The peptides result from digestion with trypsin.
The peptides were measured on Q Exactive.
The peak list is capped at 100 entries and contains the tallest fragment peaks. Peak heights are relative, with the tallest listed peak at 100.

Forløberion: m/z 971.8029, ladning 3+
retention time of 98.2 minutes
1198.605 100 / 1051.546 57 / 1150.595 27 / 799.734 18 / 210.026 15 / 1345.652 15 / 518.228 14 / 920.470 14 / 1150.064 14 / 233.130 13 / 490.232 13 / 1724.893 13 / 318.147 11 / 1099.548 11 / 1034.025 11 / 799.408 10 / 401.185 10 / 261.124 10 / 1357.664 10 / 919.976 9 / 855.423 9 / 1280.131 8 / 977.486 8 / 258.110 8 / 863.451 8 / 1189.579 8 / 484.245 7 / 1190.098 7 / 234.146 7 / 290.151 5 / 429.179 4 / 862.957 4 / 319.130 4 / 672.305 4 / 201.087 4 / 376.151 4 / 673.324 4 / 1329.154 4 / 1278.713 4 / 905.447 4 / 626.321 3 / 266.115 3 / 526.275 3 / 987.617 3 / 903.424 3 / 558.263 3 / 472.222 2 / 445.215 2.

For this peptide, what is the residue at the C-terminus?
Lysine, symbol K.

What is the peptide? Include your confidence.
AEGPYPTMIDNPEGYKVPVTQAASYSK
Certainty: very strong, 99%

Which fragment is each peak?
201.087 -> b2+ | 233.130 -> int(PY-CO) | 234.146 -> y2+ | 258.110 -> b3+ | 261.124 -> int(PY) | 318.147 -> int(GPY) | 484.245 -> y4+ | 490.232 -> a5+ | 518.228 -> b5+ | 526.275 -> y10++ | 558.263 -> int(PTMID) | 626.321 -> y6+ | 672.305 -> int(PTMIDN) | 855.423 -> y8+ | 862.957 -> y16++ | 863.451 -> y16++ iso1 | 919.976 -> y17++ | 920.470 -> y17++ iso1 | 977.486 -> y18++ | 1034.025 -> y19++ | 1051.546 -> y10+ | 1099.548 -> y20++ | 1150.064 -> y21++ | 1150.595 -> y11+ | 1189.579 -> y22-H2O++ | 1190.098 -> y22-NH3++ | 1198.605 -> y22++ | 1278.713 -> y12+ | 1280.131 -> y23++ | 1724.893 -> y16+